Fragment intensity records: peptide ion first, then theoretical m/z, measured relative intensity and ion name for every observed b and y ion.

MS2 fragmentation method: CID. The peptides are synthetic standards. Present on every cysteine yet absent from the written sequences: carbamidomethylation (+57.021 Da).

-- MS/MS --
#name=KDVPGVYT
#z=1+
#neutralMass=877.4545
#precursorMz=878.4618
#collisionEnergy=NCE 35
244.129:0.10 [b(2)]
283.129:1.16 [y(2)]
343.198:2.88 [b(3)]
382.197:1.74 [y(3)]
439.219:0.33 [y(4)]
440.250:1.91 [b(4)]
497.272:10.17 [b(5)]
536.271:100.00 [y(5)]
596.340:46.34 [b(6)]
635.340:17.60 [y(6)]
750.367:0.76 [y(7)]
759.404:70.70 [b(7)]

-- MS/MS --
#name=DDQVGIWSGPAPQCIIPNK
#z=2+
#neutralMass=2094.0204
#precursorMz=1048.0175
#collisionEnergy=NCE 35
358.208:34.96 [y(3)]
359.120:6.23 [b(3)]
458.188:3.05 [b(4)]
471.293:12.94 [y(4)]
515.210:5.25 [b(5)]
569.308:3.08 [y(10)^2+]
584.377:1.02 [y(5)]
628.294:13.56 [b(6)]
641.335:5.96 [y(12)^2+]
734.374:5.70 [y(13)^2+]
744.407:15.27 [y(6)]
790.916:5.81 [y(14)^2+]
814.373:14.95 [b(7)]
819.427:3.88 [y(15)^2+]
868.961:18.08 [y(16)^2+]
872.466:5.00 [y(7)]
901.405:26.78 [b(8)]
932.991:6.51 [y(17)^2+]
958.427:10.19 [b(9)]
969.519:45.19 [y(8)]
990.504:7.89 [y(18)^2+]
1040.556:8.33 [y(9)]
1126.516:21.79 [b(11)]
1137.609:22.36 [y(10)]
1194.630:66.80 [y(11)]
1223.569:2.39 [b(12)]
1281.662:54.15 [y(12)]
1351.628:10.21 [b(13)]
1467.741:80.37 [y(13)]
1511.658:3.33 [b(14)]
1580.825:5.97 [y(14)]
1624.742:12.23 [b(15)]
1637.847:13.39 [y(15)]
1736.915:1.84 [y(16)]
1737.827:100.00 [b(16)]
1834.879:3.04 [b(17)]
1948.922:2.11 [b(18)]

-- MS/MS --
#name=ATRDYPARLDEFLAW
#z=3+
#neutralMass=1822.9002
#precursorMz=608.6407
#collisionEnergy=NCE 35
173.092:0.04 [b(2)]
205.097:26.34 [y(1)]
276.134:18.23 [y(2)]
304.145:0.10 [b(5)^2+]
329.193:0.21 [b(3)]
352.672:0.06 [b(6)^2+]
388.190:0.03 [b(7)^2+]
389.218:1.80 [y(3)]
444.220:1.15 [b(4)]
466.241:0.70 [b(8)^2+]
522.783:0.74 [b(9)^2+]
525.274:0.50 [y(8)^2+]
536.287:2.47 [y(4)]
560.793:0.33 [y(9)^2+]
580.296:2.68 [b(10)^2+]
644.818:4.66 [b(11)^2+]
665.329:0.32 [y(5)]
704.336:0.16 [b(6)]
718.352:8.83 [b(12)^2+]
748.364:0.13 [y(12)^2+]
774.894:84.62 [b(13)^2+]
775.373:100.00 [b(7)]
780.356:0.15 [y(6)]
893.440:0.34 [y(7)]
931.474:0.05 [b(8)]
1049.542:0.02 [y(8)]

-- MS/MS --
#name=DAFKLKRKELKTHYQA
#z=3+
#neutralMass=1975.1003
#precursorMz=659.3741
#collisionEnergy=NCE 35
187.071:1.37 [b(2)]
218.114:7.29 [y(2)]
288.163:2.37 [b(5)^2+]
310.145:2.00 [y(5)^2+]
334.140:3.47 [b(3)]
352.211:1.53 [b(6)^2+]
374.193:1.92 [y(6)^2+]
381.177:8.42 [y(3)]
430.261:6.30 [b(7)^2+]
462.235:4.71 [b(4)]
494.309:11.78 [b(8)^2+]
495.256:16.15 [y(8)^2+]
518.236:10.44 [y(4)]
559.304:23.83 [y(9)^2+]
575.319:20.20 [b(5)]
619.283:30.81 [y(5)]
637.354:41.26 [y(10)^2+]
679.419:15.02 [b(11)^2+]
701.402:26.67 [y(11)^2+]
703.414:4.96 [b(6)]
729.943:3.37 [b(12)^2+]
747.378:8.03 [y(6)]
757.944:32.45 [y(12)^2+]
798.473:84.85 [b(13)^2+]
821.991:55.24 [y(13)^2+]
859.515:6.31 [b(7)]
860.462:13.89 [y(7)]
880.004:100.00 [b(14)^2+]
895.525:21.53 [y(14)^2+]
987.610:4.13 [b(8)]
989.505:8.36 [y(8)]
1116.652:2.77 [b(9)]
1117.600:7.29 [y(9)]
1229.736:1.94 [b(10)]
1273.701:0.26 [y(10)]
1357.831:0.74 [b(11)]
1458.879:0.06 [b(12)]

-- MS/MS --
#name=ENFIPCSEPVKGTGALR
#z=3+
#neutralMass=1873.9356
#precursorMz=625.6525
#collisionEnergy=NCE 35
175.119:0.03 [y(1)]
244.093:1.99 [b(2)]
259.158:0.08 [y(5)^2+]
287.669:0.07 [y(6)^2+]
288.203:1.17 [y(2)]
351.716:0.33 [y(7)^2+]
359.240:0.10 [y(3)]
391.161:8.64 [b(3)]
401.251:0.07 [y(8)^2+]
416.262:0.47 [y(4)]
449.777:1.10 [y(9)^2+]
504.245:9.14 [b(4)]
514.298:0.39 [y(10)^2+]
517.309:0.35 [y(5)]
557.814:3.13 [y(11)^2+]
574.331:1.29 [y(6)]
601.298:0.15 [b(5)]
637.830:2.89 [y(12)^2+]
686.356:100.00 [y(13)^2+]
702.426:0.93 [y(7)]
730.348:0.20 [b(13)^2+]
742.898:18.93 [y(14)^2+]
758.859:0.06 [b(14)^2+]
761.329:0.14 [b(6)]
794.377:0.08 [b(15)^2+]
801.494:0.12 [y(8)]
816.432:18.63 [y(15)^2+]
848.361:0.15 [b(7)]
850.919:0.11 [b(16)^2+]
873.454:0.46 [y(16)^2+]
898.547:0.37 [y(9)]
977.403:0.10 [b(8)]
1027.589:0.07 [y(10)]
1114.621:0.10 [y(11)]
1173.525:0.03 [b(10)]
1274.652:0.01 [y(12)]
1371.705:0.01 [y(13)]

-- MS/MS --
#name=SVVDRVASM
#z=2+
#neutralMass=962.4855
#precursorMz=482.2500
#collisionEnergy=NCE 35
150.058:12.16 [y(1)]
187.108:27.51 [b(2)]
237.090:45.24 [y(2)]
279.156:1.23 [b(5)^2+]
282.152:0.73 [y(5)^2+]
286.176:6.88 [b(3)]
308.127:7.93 [y(3)]
328.690:0.90 [b(6)^2+]
364.208:1.84 [b(7)^2+]
389.200:28.78 [y(7)^2+]
401.203:3.88 [b(4)]
407.725:15.27 [b(8)^2+]
557.304:6.69 [b(5)]
563.297:4.84 [y(5)]
656.373:20.15 [b(6)]
678.324:24.51 [y(6)]
727.410:80.08 [b(7)]
777.392:100.00 [y(7)]
814.442:32.01 [b(8)]

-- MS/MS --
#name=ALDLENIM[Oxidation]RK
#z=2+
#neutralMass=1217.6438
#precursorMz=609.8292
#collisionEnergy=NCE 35
185.128:6.73 [b(2)]
300.155:35.03 [b(3)]
303.214:8.15 [y(2)]
339.192:4.00 [y(5)^2+]
403.713:5.22 [y(6)^2+]
413.239:5.78 [b(4)]
450.249:15.09 [y(3)]
460.255:100.00 [y(7)^2+]
517.769:65.87 [y(8)^2+]
536.776:3.92 [b(9)^2+]
542.282:16.44 [b(5)]
563.333:11.27 [y(4)]
574.311:16.66 [y(9)^2+]
656.325:4.03 [b(6)]
677.376:42.72 [y(5)]
769.409:6.95 [b(7)]
806.419:37.40 [y(6)]
916.444:2.15 [b(8)]
919.503:10.63 [y(7)]
1034.530:20.47 [y(8)]
1072.546:8.58 [b(9)]
1147.614:0.08 [y(9)]

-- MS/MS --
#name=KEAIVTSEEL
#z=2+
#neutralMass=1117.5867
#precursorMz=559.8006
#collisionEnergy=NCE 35
258.145:4.46 [b(2)]
261.145:9.22 [y(2)]
329.182:3.79 [b(3)]
390.187:5.24 [y(3)]
442.266:52.78 [b(4)]
477.219:23.82 [y(4)]
494.253:60.40 [b(9)^2+]
541.334:100.00 [b(5)]
578.267:59.13 [y(5)]
642.382:32.08 [b(6)]
677.335:38.96 [y(6)]
729.414:10.68 [b(7)]
790.419:4.72 [y(7)]
858.457:27.83 [b(8)]
861.456:1.47 [y(8)]
987.499:43.65 [b(9)]
990.499:0.17 [y(9)]

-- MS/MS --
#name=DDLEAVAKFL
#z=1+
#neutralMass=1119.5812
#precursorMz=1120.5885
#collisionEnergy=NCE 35
344.145:0.52 [b(3)]
407.265:3.16 [y(3)]
473.188:2.48 [b(4)]
478.302:7.23 [y(4)]
544.225:14.14 [b(5)]
577.371:2.44 [y(5)]
643.293:25.32 [b(6)]
648.408:4.39 [y(6)]
714.330:34.69 [b(7)]
777.451:1.43 [y(7)]
842.425:7.92 [b(8)]
890.535:16.27 [y(8)]
989.494:100.00 [b(9)]
1005.562:10.32 [y(9)]

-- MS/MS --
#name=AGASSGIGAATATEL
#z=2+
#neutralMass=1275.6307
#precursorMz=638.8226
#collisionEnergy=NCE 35
200.103:2.85 [b(3)]
261.145:9.66 [y(2)]
287.135:4.53 [b(4)]
362.192:19.01 [y(3)]
374.167:4.09 [b(5)]
431.188:1.26 [b(6)]
433.229:14.58 [y(4)]
534.277:56.69 [y(5)]
544.273:71.63 [b(7)]
601.294:13.02 [b(8)]
605.314:97.61 [y(6)]
672.331:100.00 [b(9)]
676.351:10.35 [y(7)]
733.373:93.80 [y(8)]
743.368:69.04 [b(10)]
844.416:24.30 [b(11)]
846.457:9.36 [y(9)]
903.478:14.17 [y(10)]
915.453:34.08 [b(12)]
990.510:19.43 [y(11)]
1016.501:33.08 [b(13)]
1077.542:10.74 [y(12)]
1145.543:35.94 [b(14)]
1148.579:0.54 [y(13)]
1205.601:0.20 [y(14)]

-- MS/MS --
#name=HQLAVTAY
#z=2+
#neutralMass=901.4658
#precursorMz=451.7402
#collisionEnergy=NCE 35
182.081:48.90 [y(1)]
253.118:16.44 [y(2)]
266.125:0.75 [b(2)]
275.161:0.12 [b(5)^2+]
325.685:2.11 [b(6)^2+]
354.166:33.11 [y(3)]
361.203:23.51 [b(7)^2+]
379.209:1.28 [b(3)]
450.246:0.01 [b(4)]
453.234:0.01 [y(4)]
524.271:0.54 [y(5)]
549.314:49.49 [b(5)]
637.356:0.17 [y(6)]
650.362:21.33 [b(6)]
721.399:100.00 [b(7)]
765.414:0.10 [y(7)]

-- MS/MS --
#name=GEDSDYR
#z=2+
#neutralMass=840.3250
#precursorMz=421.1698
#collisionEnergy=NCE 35
175.119:8.90 [y(1)]
187.071:22.78 [b(2)]
302.098:8.00 [b(3)]
328.138:3.77 [y(5)^2+]
338.182:13.27 [y(2)]
392.659:100.00 [y(6)^2+]
453.209:7.74 [y(3)]
504.157:9.28 [b(5)]
540.241:12.83 [y(4)]
655.268:56.30 [y(5)]
667.221:6.99 [b(6)]
784.311:0.39 [y(6)]

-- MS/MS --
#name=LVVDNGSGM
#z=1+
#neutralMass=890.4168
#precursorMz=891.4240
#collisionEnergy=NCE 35
294.112:1.88 [y(3)]
312.228:2.35 [b(3)]
351.133:3.88 [y(4)]
427.255:10.76 [b(4)]
465.176:27.95 [y(5)]
541.298:24.37 [b(5)]
580.203:58.50 [y(6)]
598.320:16.85 [b(6)]
679.272:100.00 [y(7)]
685.352:32.23 [b(7)]
742.373:26.56 [b(8)]
778.340:5.33 [y(8)]